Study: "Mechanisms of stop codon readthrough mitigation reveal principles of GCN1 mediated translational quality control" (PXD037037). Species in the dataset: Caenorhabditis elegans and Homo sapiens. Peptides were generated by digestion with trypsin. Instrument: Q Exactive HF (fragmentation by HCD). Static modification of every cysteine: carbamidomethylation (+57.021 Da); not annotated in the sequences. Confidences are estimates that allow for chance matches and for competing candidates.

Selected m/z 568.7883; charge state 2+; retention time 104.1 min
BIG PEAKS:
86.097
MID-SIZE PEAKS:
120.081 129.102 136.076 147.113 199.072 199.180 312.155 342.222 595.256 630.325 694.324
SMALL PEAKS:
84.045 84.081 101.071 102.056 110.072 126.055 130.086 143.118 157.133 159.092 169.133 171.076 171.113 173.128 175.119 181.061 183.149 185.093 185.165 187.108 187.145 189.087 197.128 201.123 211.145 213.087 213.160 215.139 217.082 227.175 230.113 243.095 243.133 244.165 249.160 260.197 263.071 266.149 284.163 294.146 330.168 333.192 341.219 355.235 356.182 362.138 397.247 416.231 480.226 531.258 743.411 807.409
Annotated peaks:
147.113: y(1)
333.192: y(2)
480.226: y(3)
595.256: y(4)
694.324: y(5)
807.409: y(6)
217.082: b(2)
330.168: b(3)
129.102: y(1)-18
130.086: y(1)-17
416.231: y(3)-64
531.258: y(4)-64
630.325: y(5)-64
743.411: y(6)-64
199.072: b(2)-18
312.155: b(3)-18
102.056: a(1)
189.087: a(2)
173.128: SL-28 internal
185.165: IV-28 internal
199.180: LI-28 internal
201.123: SL internal
213.160: IV internal
227.175: LI internal
263.071: DM(ox) internal
362.138: VDM(ox) internal
84.045: Imm-E-18
84.081: Imm-K-17
86.097: Imm-L/I
159.092: Imm-W
Best match: ESLIVDM(ox)WK
Confidence: 99%
Modified residues: oxidation on M7
Explained intensity: 67%
Protein: Non-muscle myosin heavy chain II (nmy-2, Q22869)
Protein positions: 621-629
Species: Caenorhabditis elegans
Measured neutral mass: 1135.562 Da
Residues whose order the peaks leave open: E1-S2